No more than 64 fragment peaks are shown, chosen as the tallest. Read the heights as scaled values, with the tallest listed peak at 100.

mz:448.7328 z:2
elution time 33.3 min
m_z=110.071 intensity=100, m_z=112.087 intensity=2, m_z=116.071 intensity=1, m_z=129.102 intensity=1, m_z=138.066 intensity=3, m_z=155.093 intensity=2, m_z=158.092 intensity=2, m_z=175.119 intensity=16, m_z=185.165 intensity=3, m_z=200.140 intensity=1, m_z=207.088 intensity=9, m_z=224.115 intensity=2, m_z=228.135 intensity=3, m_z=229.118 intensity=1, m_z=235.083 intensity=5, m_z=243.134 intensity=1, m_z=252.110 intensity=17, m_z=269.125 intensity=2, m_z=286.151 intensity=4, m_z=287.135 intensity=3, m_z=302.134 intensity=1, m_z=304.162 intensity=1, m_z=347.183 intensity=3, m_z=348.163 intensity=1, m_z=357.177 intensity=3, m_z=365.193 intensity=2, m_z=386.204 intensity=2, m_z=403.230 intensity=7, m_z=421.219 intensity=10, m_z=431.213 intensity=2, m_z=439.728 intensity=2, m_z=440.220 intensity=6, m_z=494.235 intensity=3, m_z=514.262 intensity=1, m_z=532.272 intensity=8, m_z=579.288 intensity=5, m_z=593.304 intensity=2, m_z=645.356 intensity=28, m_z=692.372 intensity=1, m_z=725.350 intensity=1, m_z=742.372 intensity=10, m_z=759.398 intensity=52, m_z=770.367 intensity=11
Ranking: {"HNLEVER": 0.99}
Modifications: none
Chemical formula: C37H61N13O13
Theoretical neutral mass: 895.4512 Da
Precursor mass error: -0.1 ppm
Bonds covered: 6 of 6
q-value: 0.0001
Order not shown by the fragments: none
Marked peaks: 175.119 is y(1)+ | 304.162 is y(2)+ | 403.230 is y(3)+ | 532.272 is y(4)+ | 645.356 is y(5)+ | 759.398 is y(6)+ | 252.110 is b(2)+ | 365.193 is b(3)+ | 494.235 is b(4)+ | 593.304 is b(5)+ | 158.092 is y(1)-NH3+ | 286.151 is y(2)-H2O+ | 287.135 is y(2)-NH3+ | 386.204 is y(3)-NH3+ | 514.262 is y(4)-H2O+ | 742.372 is y(6)-NH3+ | 235.083 is b(2)-NH3+ | 347.183 is b(3)-H2O+ | 348.163 is b(3)-NH3+ | 224.115 is a(2)+ | 439.728 is parent-H2O++ | 440.220 is parent-NH3++ | 200.140 is NL-CO internal | 228.135 is NL internal | 229.118 is EV internal | 243.134 is LE internal | 357.177 is NLE internal | 110.071 is immonium H | 112.087 is immonium R-NH3

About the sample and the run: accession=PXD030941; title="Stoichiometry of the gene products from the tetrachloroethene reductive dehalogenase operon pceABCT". Source species: Dehalobacter restrictus. Proteins were subjected to digestion with trypsin. Spectra were acquired by HCD fragmentation; the instrument was Orbitrap Exploris 480.